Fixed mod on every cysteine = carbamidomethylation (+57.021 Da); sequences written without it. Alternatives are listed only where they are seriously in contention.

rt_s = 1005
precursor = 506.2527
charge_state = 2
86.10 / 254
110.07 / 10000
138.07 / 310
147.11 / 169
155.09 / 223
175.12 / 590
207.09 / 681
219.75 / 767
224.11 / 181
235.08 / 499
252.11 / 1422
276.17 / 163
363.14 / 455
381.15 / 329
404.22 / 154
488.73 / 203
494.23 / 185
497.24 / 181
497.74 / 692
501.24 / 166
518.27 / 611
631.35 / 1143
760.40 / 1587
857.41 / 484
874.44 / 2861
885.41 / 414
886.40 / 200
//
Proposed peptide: HNELNQTR
Chance of being right: 0.99
Bond coverage: 7 of 7 | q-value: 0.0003 | Neutral mass: 1010.491 Da | Peptide ends: one end was not made by the enzyme
Matched peaks: 86.10 immonium L/I | 110.07 immonium H | 175.12 y1 | 224.11 a2 | 235.08 b2-NH3 | 252.11 b2 | 276.17 y2 | 363.14 b3-H2O | 381.15 b3 | 404.22 y3 | 494.23 b4 | 497.24 p-H2O^2+ | 497.74 p-NH3^2+ | 501.24 y4-NH3 | 518.27 y4 | 631.35 y5 | 760.40 y6 | 857.41 y7-NH3 | 874.44 y7

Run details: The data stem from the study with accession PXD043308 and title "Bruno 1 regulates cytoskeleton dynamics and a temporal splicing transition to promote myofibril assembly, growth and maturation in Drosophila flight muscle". The sample originates from Drosophila melanogaster. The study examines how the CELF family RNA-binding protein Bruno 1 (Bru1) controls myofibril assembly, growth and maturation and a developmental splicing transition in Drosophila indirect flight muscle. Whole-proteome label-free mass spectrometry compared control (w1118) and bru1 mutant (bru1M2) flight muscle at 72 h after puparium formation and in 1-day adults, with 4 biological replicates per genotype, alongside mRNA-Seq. Sample details: material: flight muscle. The sample was digested using trypsin. Which instrument and fragmentation? Q Exactive HF and HCD.